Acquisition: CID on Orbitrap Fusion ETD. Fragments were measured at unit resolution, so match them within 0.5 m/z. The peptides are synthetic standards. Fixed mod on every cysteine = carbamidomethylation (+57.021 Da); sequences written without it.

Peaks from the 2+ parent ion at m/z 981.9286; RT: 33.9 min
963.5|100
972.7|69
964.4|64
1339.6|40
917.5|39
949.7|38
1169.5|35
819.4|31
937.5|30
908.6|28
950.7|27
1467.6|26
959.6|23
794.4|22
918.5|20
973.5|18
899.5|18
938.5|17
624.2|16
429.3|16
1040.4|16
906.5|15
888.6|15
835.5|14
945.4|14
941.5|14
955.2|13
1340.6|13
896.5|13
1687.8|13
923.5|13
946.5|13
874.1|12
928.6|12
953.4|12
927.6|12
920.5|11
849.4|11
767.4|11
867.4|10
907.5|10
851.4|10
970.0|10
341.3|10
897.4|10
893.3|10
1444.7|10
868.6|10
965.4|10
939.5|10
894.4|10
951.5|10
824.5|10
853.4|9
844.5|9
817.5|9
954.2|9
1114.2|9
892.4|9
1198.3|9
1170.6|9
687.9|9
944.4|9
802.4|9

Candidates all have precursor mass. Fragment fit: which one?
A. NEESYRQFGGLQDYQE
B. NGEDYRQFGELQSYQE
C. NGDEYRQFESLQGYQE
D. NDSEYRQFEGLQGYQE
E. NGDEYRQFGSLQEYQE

Answer: D
Per candidate, the matched b and y ions number 5 for A, 6 for B, 9 for C, 13 for D and 5 for E.

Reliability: very high, 99%
Identified fragments:
624.2 → y5
794.4 → y7
844.5 → b14^2+
867.4 → y14^2+
893.3 → b7
908.6 → b15^2+
923.5 → y8
972.7 → p-H2O^2+
1040.4 → b8
1169.5 → b9
1170.6 → b9 iso1
1339.6 → b11
1340.6 → b11 iso1
1467.6 → b12
1687.8 → b14